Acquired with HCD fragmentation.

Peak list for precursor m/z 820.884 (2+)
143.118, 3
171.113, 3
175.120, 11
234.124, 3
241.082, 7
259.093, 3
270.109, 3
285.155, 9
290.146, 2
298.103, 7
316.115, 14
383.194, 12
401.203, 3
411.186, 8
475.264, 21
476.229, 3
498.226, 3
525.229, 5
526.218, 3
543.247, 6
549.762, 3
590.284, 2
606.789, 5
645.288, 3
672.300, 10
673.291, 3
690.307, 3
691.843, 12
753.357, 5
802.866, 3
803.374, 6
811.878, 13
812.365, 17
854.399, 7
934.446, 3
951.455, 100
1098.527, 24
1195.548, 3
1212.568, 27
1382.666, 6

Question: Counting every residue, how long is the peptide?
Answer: The peptide is 14 residues long.

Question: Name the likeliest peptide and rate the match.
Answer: EEGLNFPTYDGKDR, 99%

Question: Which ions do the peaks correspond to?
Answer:
143.118  int(GL-CO)
171.113  int(GL)
175.120  y1
241.082  b2-H2O
259.093  b2
285.155  int(GLN)
290.146  y2
298.103  b3-H2O
316.115  b3
411.186  b4-H2O
475.264  y4
476.229  y8^2
525.229  b5-H2O
526.218  b5-NH3
543.247  b5
549.762  y9^2
590.284  y5
606.789  y10^2
672.300  b6-H2O
673.291  b6-NH3
690.307  b6
691.843  y12^2
753.357  y6
811.878  precursor-H2O^2
812.365  precursor-NH3^2
854.399  y7
951.455  y8
1098.527  y9
1195.548  y10-NH3
1212.568  y10
1382.666  y12

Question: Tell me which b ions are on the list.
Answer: b2, b3, b5 and b6.